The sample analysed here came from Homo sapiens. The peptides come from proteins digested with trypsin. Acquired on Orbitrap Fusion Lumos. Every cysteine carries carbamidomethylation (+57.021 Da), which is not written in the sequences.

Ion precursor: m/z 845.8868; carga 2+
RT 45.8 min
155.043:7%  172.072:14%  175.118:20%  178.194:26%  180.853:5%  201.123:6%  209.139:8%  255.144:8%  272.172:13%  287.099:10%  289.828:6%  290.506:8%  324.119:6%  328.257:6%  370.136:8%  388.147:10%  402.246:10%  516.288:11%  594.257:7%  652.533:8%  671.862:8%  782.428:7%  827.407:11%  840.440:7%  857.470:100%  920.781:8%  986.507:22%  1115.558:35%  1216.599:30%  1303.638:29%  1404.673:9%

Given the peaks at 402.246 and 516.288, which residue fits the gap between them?
Spacing 114.042 -> asparagine (N), residue mass 114.043.

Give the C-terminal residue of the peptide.
Arginine, i.e. R.

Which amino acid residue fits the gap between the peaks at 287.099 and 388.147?
The gap amounts to 101.048; the matching residue is threonine (T) at residue mass 101.048.

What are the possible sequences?
NGDTSTEEPMLNVQR
Match confidence: 0.99
Lower-ranked matches: -

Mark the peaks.
155.043,b_2-NH3
172.072,b_2
175.118,y_1
287.099,b_3
370.136,b_4-H2O
388.147,b_4
402.246,y_3
516.288,y_4
840.440,y_7-NH3
857.470,y_7
986.507,y_8
1115.558,y_9
1216.599,y_10
1303.638,y_11
1404.673,y_12

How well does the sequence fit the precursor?
From the calculated m/z, 845.8887, an error of -2.2 ppm follows.

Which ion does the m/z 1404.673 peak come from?
You are looking at y_12 at m/z 1404.673, which corresponds to the last 12 residues (TSTEEPMLNVQR), charge 1+.

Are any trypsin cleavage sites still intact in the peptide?
Zero missed sites.

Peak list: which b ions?
b2, b3 and b4.